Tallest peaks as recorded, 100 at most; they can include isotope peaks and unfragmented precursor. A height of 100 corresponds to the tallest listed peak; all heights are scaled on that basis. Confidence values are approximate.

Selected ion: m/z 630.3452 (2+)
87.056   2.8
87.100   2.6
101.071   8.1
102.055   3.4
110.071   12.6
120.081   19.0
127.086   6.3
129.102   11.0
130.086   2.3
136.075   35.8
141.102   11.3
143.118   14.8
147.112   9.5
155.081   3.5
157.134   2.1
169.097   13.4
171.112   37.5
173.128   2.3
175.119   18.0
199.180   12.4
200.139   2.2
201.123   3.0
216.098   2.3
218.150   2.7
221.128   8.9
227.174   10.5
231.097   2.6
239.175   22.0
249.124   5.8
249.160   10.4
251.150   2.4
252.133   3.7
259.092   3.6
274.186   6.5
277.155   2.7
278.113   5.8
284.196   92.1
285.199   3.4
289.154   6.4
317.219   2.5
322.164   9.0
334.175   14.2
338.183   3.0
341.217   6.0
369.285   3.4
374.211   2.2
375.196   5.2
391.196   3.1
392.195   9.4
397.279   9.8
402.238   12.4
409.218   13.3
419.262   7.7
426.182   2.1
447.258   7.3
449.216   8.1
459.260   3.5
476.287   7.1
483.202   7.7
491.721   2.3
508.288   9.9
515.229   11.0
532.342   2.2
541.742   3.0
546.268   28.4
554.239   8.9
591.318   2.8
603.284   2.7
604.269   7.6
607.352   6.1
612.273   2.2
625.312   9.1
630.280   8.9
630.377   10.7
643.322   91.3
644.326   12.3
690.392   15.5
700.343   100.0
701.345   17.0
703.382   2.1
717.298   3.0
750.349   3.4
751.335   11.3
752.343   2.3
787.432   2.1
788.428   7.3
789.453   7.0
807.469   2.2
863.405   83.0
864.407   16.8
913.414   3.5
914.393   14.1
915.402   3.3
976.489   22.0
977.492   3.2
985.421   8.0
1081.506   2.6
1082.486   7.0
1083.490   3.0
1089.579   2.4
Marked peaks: 147.11 = y1 +K, 218.15 = y2 +A, 392.20 = y3 +C[Propionamide], 449.22 = y4 +G, 546.27 = y5 +P, 643.32 = y6 +P, 322.16 = y6++, 700.34 = y7 +G, 863.41 = y8 +Y, 976.49 = y9 +L, 1089.58 = y10 +L, 171.11 = b2 +GL, 284.20 = b3 +L, 397.28 = b4 +L, 129.10 = y1-H2O, 130.09 = y1-NH3, 200.14 = y2-H2O, 201.12 = y2-NH3, 143.12 = a2, 369.29 = a4, 127.09 = int(GP-CO), 155.08 = int(GP), 199.18 = int(LL-CO), 227.17 = int(LL), 249.16 = int(LY-CO), 252.13 = int(GPP), 277.16 = int(LY), 334.18 = int(LYG), 426.18 = int(PPGC[Propionamide]), 447.26 = int(LLYG), 136.08 = imm Y, 285.20 = b3 13C, 644.33 = y6 13C, 701.35 = y7 13C, 864.41 = y8 13C, 977.49 = y9 13C
Best match: GLLLYGPPGC[Propionamide]AK (confidence 0.90)
Modified residues: propionamide on C10
Calculated monoisotopic mass: 1258.6744 Da
Mass error: +1.2 ppm
Share of listed intensity explained: 63%
Bonds covered: 10 of 11
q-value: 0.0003
Taxon: Mus musculus
Precursor neutral mass: 1258.676 Da
Residues whose order the peaks leave open: G1-L2

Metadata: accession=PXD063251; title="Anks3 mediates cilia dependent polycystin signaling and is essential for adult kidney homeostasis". Biological source: Mus musculus. The sample: strain: Pkd1 flox/flox; Pax8rtTA; TetOCre; material: primary kidney cell culture; extract: anti-Anks3 immunoprecipitate, 75 kDa gel band. Proteins were subjected to digestion with trypsin. Spectrometer: Q Exactive Plus.